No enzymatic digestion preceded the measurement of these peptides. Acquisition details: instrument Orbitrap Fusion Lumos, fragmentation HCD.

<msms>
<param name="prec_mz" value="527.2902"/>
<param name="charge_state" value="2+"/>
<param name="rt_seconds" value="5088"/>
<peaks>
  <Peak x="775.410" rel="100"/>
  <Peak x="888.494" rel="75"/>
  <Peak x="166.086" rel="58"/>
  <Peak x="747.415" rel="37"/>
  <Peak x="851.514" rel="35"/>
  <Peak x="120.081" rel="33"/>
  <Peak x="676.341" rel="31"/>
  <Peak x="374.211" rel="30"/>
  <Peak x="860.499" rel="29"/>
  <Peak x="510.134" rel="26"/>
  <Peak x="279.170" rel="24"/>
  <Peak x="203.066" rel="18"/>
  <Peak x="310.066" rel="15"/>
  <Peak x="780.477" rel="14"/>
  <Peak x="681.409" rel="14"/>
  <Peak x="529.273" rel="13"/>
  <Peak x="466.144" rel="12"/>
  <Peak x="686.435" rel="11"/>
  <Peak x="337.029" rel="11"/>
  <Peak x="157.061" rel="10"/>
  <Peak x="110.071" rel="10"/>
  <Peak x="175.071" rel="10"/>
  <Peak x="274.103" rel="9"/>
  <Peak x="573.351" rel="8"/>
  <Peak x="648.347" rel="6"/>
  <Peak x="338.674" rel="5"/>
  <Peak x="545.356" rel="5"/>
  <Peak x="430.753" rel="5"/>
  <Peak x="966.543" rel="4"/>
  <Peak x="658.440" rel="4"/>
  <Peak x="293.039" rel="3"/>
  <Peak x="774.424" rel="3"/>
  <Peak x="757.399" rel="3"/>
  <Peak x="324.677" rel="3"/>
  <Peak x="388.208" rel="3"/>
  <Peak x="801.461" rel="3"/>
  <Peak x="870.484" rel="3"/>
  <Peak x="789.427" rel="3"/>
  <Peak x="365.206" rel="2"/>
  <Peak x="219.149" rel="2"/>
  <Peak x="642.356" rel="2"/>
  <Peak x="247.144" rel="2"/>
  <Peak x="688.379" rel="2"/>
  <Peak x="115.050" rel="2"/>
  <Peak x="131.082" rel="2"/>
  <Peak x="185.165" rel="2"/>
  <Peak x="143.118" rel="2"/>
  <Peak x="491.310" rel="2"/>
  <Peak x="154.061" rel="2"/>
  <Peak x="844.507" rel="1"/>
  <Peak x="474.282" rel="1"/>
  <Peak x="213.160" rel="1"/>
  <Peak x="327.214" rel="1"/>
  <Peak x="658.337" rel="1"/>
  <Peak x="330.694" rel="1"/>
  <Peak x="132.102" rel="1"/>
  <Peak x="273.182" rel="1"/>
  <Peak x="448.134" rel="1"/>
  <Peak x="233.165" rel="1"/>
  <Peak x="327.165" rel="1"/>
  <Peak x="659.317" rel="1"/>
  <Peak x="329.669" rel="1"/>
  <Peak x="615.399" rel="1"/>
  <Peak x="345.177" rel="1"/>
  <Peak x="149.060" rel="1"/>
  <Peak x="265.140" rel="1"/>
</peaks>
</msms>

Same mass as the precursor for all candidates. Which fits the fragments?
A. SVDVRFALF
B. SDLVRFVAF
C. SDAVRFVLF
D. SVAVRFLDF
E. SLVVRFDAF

C, sequence SDAVRFVLF. Series b and y, matched ions: 6 for A, 5 for B, 15 for C, 4 for D and 3 for E.

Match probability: 0.99
Annotated peaks: 166.086 is y1, 279.170 is y2, 681.409 is y5, 780.477 is y6, 851.514 is y7, 966.543 is y8, 203.066 is b2, 274.103 is b3, 529.273 is b5, 265.140 is b5 2+, 676.341 is b6, 338.674 is b6 2+, 775.410 is b7, 388.208 is b7 2+, 888.494 is b8, 658.337 is b6-H2O, 659.317 is b6-NH3, 329.669 is b6-H2O 2+, 757.399 is b7-H2O, 870.484 is b8-H2O, 175.071 is a2, 648.347 is a6, 747.415 is a7, 860.499 is a8, 185.165 is int. VL-CO, 213.160 is int. VL, 219.149 is int. FV-CO, 247.144 is int. FV, 327.214 is int. AVR, 474.282 is int. AVRF, 120.081 is imm(F)